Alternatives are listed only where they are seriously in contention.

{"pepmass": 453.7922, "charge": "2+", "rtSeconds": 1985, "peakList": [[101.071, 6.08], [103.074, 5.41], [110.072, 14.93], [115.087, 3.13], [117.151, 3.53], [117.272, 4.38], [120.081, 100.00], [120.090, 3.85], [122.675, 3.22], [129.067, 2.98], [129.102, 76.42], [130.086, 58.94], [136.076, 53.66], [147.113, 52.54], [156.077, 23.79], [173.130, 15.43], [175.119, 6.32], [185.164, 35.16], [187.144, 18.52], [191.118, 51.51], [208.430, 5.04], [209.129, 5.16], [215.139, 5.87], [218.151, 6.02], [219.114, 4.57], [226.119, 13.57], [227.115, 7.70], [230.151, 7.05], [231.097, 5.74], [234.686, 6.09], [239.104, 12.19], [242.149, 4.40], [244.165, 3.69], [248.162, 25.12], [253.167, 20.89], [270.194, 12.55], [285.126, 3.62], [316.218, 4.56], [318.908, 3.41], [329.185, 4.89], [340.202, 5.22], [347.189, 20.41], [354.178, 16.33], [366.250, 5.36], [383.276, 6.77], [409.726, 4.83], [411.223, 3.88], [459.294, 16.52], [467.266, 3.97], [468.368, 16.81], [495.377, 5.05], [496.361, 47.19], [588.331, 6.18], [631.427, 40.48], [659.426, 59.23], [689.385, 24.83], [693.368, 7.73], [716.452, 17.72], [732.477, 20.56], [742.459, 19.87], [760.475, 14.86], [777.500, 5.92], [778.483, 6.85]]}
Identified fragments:
y1-H2O+ 129.102
y1-NH3+ 130.086
imm. Y 136.076
y1+ 147.113
y2-H2O+ 230.151
y2+ 248.162
b2-NH3+ 253.167
b2+ 270.194
b3-NH3+ 366.250
b3+ 383.276
y3+ 411.223
a4+ 468.368
b4+ 496.361
a5+ 631.427
b5+ 659.426
a6+ 732.477
b6-H2O+ 742.459
b6+ 760.475
Likeliest peptide: LRILYTK
Est. probability: 0.95
Competing matches: none
PTMs: none
Formula: C43H75N11O10
Matched intensity: 50%
Backbone bonds with an ion: 5 of 6
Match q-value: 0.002
Species: Homo sapiens
Measured neutral mass: 905.570 Da
Order not fixed by the main ion series: L1-R2

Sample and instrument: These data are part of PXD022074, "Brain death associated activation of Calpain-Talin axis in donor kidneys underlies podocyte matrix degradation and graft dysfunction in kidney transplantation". Taxonomy: Homo sapiens. Recorded for this sample: run type: fraction series; material: kidney cortex biopsy, pooled; fraction: gel slice 23. Protease used: trypsin. The mass spectrometer was Q Exactive HF.